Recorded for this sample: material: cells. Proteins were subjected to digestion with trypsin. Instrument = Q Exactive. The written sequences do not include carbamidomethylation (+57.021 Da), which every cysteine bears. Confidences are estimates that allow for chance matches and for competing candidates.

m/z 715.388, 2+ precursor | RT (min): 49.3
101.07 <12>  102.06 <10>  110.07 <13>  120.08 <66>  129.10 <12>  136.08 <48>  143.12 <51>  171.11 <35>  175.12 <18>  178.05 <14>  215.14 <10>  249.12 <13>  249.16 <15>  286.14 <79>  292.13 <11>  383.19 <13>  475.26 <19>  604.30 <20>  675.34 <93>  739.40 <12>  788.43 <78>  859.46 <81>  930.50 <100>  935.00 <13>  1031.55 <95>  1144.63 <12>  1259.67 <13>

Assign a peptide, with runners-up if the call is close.
AVDLTAAIAEAAGTR
Chance of being right: 0.99

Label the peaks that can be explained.
y10 930.50, y11 1031.55, y7 675.34, y9 859.46, b3 286.14, y8 788.43, a2 143.12, b2 171.11, y6 604.30, y5 475.26, y1 175.12, y12 1144.63, immonium E 102.06, int. LT 215.14

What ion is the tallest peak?
That peak, m/z 930.50, is y10: the last 10 residues (AAIAEAAGTR), charge 1+.